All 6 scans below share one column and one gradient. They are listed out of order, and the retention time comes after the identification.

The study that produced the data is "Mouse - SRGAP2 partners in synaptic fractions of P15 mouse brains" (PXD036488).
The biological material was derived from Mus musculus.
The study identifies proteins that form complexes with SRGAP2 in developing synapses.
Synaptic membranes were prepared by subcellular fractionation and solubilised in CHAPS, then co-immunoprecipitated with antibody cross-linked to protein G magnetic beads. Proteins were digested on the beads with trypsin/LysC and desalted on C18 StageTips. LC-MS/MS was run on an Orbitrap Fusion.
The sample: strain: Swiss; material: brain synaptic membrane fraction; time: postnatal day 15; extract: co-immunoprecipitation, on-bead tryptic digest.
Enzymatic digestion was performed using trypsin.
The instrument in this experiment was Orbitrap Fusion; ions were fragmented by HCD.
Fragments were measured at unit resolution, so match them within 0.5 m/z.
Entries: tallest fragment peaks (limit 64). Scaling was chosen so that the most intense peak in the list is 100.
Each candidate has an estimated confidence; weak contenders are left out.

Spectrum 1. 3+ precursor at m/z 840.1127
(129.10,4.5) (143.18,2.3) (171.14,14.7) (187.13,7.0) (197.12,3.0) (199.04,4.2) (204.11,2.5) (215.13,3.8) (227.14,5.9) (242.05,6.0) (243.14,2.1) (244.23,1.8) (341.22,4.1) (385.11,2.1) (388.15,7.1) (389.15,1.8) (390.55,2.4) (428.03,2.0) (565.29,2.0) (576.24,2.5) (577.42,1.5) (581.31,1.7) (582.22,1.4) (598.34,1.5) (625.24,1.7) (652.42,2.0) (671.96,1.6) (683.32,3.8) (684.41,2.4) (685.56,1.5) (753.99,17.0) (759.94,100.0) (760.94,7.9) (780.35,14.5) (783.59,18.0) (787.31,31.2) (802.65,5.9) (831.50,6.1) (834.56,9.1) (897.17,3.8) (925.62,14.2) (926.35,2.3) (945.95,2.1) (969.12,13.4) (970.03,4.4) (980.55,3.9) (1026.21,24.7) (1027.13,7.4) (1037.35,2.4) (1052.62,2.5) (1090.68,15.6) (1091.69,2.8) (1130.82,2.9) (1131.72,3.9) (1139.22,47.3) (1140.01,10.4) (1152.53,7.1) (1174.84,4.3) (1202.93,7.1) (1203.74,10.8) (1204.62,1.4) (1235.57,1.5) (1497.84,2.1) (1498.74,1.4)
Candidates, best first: {"LGAPENSGISTLERGQKPPPTPSGK": "almost certain, 99%"}
Matched peaks: {"129.10": "y1-H2O", "143.18": "a2", "171.14": "b2", "187.13": "y2-NH3", "204.11": "y2", "242.05": "b3", "388.15": "y4", "389.15": "y4 iso1", "683.32": "y7", "753.99": "y22-H2O³⁺ or y22-NH3³⁺", "759.94": "y22³⁺", "780.35": "y8", "783.59": "y23³⁺", "831.50": "y16-H2O²⁺", "897.17": "y17²⁺", "925.62": "y18²⁺", "926.35": "b10", "969.12": "y19²⁺", "1026.21": "y20²⁺", "1090.68": "y21²⁺", "1139.22": "y22²⁺", "1174.84": "y23²⁺", "1202.93": "y24²⁺"}
Recorded at 28.0 min

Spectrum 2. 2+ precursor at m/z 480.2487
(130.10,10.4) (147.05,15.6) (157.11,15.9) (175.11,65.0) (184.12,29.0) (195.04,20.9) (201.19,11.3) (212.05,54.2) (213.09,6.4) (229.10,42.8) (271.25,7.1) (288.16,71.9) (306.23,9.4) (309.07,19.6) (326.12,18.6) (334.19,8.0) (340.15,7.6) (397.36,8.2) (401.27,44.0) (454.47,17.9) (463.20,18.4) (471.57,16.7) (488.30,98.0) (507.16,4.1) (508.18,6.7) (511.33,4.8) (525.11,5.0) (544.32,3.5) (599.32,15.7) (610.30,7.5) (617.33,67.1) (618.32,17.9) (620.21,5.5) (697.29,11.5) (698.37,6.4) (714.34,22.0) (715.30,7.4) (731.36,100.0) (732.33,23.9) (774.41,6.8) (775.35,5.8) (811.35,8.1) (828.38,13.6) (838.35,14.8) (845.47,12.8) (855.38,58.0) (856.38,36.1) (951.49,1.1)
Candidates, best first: {"NNNESILR": "almost certain, 99%"}
Matched peaks: {"157.11": "y1-H2O", "175.11": "y1", "201.19": "a2", "212.05": "b2-NH3", "229.10": "b2", "271.25": "y2-NH3", "288.16": "y2", "309.07": "y5²⁺", "326.12": "b3-NH3", "401.27": "y3", "488.30": "y4", "599.32": "y5-H2O", "617.33": "y5", "618.32": "y5 iso1", "714.34": "y6-NH3", "715.30": "y6-NH3 iso1", "731.36": "y6", "732.33": "y6 iso1", "828.38": "y7-NH3", "845.47": "y7"}
Recorded at 18.7 min

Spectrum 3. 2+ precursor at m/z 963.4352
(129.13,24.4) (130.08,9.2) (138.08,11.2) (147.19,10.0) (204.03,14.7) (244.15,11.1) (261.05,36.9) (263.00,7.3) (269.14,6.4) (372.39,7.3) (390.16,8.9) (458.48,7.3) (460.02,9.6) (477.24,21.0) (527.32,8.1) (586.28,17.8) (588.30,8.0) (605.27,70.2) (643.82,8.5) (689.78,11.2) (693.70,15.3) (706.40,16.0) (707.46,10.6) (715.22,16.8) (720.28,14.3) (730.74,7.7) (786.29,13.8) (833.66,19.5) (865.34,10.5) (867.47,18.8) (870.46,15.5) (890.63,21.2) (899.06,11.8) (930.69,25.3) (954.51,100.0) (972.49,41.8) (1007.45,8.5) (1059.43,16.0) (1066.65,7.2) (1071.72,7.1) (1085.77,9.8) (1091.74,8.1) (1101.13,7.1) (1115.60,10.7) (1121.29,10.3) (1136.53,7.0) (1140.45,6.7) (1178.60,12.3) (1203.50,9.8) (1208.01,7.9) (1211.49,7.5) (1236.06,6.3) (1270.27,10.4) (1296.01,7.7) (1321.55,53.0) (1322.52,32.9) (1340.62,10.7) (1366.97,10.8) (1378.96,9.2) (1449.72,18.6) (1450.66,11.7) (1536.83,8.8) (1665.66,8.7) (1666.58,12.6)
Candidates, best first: {"GKERDEAWSFDGASENK": "almost certain, 99%"}
Matched peaks: {"129.13": "y1-H2O", "147.19": "y1", "244.15": "y2-NH3", "261.05": "y2", "372.39": "y3-H2O", "390.16": "y3", "477.24": "y4", "586.28": "b5", "588.30": "y6-NH3", "605.27": "y6", "689.78": "b12²⁺", "715.22": "b6", "720.28": "y7", "786.29": "b7", "867.47": "y8", "890.63": "b16²⁺", "972.49": "b8", "1059.43": "b9", "1140.45": "y10", "1211.49": "y11", "1321.55": "b11", "1322.52": "b11 iso1", "1340.62": "y12", "1449.72": "b13", "1450.66": "b13 iso1", "1536.83": "b14", "1665.66": "b15"}
Recorded at 21.6 min

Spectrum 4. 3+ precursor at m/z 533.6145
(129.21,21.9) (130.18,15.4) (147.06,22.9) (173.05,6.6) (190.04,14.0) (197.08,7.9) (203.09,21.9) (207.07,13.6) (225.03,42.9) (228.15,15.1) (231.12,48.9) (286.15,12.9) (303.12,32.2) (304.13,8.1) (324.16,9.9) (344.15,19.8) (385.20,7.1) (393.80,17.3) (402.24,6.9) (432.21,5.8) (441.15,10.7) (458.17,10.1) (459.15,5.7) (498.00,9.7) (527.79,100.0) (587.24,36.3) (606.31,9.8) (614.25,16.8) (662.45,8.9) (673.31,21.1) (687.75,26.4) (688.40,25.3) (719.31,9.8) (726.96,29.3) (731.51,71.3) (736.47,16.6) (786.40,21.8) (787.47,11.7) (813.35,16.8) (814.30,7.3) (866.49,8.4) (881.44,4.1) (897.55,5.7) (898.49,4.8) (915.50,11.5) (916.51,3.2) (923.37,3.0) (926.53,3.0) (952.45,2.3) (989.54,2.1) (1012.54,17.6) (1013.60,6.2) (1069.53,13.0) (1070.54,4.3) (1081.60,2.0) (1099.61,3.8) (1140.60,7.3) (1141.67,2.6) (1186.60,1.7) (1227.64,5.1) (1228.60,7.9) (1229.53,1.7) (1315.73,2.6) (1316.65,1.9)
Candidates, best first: {"HSFSAGPELLRQEK": "almost certain, 99%"}
Matched peaks: {"147.06": "y1", "197.08": "a2", "203.09": "y3²⁺", "207.07": "b2-H2O", "225.03": "b2", "344.15": "a3", "393.80": "y6²⁺", "441.15": "b4-H2O", "458.17": "y7²⁺", "527.79": "precursor-H2O³⁺", "587.24": "b6", "614.25": "y11²⁺", "662.45": "b12²⁺", "673.31": "y5", "687.75": "y12²⁺", "726.96": "b13²⁺", "731.51": "y13²⁺", "786.40": "y6", "787.47": "y6 iso1", "813.35": "b8", "814.30": "b8 iso1", "897.55": "y7-H2O", "915.50": "y7", "916.51": "y7 iso1", "926.53": "b9", "1012.54": "y8", "1013.60": "y8 iso1", "1069.53": "y9", "1070.54": "y9 iso1", "1140.60": "y10", "1141.67": "y10 iso1", "1227.64": "y11"}
Recorded at 23.7 min

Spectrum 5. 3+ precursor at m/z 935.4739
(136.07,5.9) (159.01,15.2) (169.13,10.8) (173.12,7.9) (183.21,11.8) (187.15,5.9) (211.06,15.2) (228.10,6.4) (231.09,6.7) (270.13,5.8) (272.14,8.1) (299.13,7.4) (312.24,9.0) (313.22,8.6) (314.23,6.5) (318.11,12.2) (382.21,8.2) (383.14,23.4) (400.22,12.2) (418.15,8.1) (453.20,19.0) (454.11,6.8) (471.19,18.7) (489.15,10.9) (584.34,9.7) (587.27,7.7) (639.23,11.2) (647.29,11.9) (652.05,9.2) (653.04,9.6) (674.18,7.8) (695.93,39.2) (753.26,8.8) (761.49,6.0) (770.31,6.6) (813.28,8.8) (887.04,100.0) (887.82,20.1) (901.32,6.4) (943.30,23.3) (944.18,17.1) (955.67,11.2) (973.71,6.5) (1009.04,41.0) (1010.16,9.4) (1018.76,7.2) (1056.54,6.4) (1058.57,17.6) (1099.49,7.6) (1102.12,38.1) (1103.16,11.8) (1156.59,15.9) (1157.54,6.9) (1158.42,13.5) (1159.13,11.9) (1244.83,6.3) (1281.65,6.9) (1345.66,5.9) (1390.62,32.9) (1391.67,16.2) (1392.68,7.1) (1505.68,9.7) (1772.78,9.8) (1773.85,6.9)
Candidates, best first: {"SASATALSVMIPAVDPHGGSPLASPMSPR": "almost certain, 99%"}
Matched peaks: {"159.01": "b2", "228.10": "b3-H2O", "272.14": "y2", "299.13": "b4-H2O", "400.22": "b5-H2O", "418.15": "b5", "471.19": "b6-H2O", "489.15": "b6", "584.34": "b7-H2O", "587.27": "y5", "647.29": "y13²⁺", "674.18": "y6", "695.93": "y14²⁺", "753.26": "y15²⁺", "770.31": "b9-H2O", "887.04": "y18²⁺", "901.32": "b10-H2O", "943.30": "y19²⁺", "955.67": "y9", "1009.04": "y20²⁺", "1058.57": "y21²⁺", "1099.49": "y11", "1102.12": "y22²⁺", "1156.59": "y12", "1157.54": "y12 iso1", "1158.42": "b25²⁺ or y23²⁺", "1244.83": "y25²⁺", "1281.65": "b14-H2O", "1390.62": "y14", "1391.67": "y14 iso1", "1505.68": "y15", "1772.78": "y18", "1773.85": "y18 iso1"}
Recorded at 80.3 min

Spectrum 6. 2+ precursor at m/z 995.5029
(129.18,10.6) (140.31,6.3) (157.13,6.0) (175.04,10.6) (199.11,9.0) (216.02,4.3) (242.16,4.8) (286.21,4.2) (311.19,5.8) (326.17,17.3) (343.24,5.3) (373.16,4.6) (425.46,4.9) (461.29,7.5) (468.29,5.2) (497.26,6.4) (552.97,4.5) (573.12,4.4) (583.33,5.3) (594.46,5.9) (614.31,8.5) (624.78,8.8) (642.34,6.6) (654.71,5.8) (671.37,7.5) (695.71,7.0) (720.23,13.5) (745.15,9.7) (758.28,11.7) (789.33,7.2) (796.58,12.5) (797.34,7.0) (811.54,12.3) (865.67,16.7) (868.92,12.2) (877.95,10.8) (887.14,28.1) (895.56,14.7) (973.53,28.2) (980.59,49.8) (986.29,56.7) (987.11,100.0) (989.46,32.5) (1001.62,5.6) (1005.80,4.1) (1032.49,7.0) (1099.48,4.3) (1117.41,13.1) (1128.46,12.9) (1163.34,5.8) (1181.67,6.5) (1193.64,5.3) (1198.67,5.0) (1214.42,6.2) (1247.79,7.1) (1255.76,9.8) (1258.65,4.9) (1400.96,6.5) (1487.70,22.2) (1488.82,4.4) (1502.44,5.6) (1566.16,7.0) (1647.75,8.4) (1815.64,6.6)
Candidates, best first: {"LSPTSPVYRGSSSGPSSPAR": "almost certain, 99%"}
Matched peaks: {"157.13": "y1-H2O", "175.04": "y1", "326.17": "y3-NH3", "343.24": "y3", "468.29": "b5-H2O", "583.33": "b6", "614.31": "y6", "654.71": "y13²⁺", "671.37": "y7", "758.28": "y8", "796.58": "y16²⁺", "895.56": "y18²⁺", "973.53": "a9", "986.29": "precursor-H2O²⁺", "989.46": "y11", "1001.62": "b9", "1128.46": "b11-NH3 or y12-NH3", "1214.42": "b12-H2O", "1487.70": "y15-NH3", "1488.82": "y15-NH3 iso1", "1647.75": "b17"}
Recorded at 21.9 min